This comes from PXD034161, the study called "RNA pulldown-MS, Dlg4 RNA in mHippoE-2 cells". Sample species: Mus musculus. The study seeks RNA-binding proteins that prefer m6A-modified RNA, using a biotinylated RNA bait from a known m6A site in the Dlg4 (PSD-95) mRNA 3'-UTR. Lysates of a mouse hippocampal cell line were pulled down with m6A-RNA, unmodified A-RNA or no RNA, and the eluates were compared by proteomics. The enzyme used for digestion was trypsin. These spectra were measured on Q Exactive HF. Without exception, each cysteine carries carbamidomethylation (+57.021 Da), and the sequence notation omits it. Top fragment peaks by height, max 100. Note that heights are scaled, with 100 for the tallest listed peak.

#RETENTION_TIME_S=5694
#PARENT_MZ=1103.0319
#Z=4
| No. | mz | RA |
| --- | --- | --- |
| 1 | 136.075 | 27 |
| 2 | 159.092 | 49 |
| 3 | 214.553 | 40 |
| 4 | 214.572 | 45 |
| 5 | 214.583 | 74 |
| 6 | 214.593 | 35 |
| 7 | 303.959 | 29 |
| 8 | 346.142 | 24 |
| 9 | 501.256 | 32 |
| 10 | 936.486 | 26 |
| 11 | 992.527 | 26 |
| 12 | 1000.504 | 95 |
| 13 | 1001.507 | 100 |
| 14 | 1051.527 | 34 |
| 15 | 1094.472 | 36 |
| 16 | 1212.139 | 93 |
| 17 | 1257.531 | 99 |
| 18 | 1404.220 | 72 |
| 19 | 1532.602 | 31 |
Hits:
- RSDSYQEDIYPM[+15.9949]TPGTEPALTPDEWLGGIN[+0.9840]RDPVLMSLK [unlikely]
Measured neutral mass: 4408.098 Da
Explained peaks:
1257.531 b_10
1212.139 y_22^2+
1404.220 y_26^2+
159.092 W immonium
1094.472 b_9
1051.527 y_29^3+
136.075 Y immonium
936.486 y_26^3+
346.142 internal PM[+15.9949]T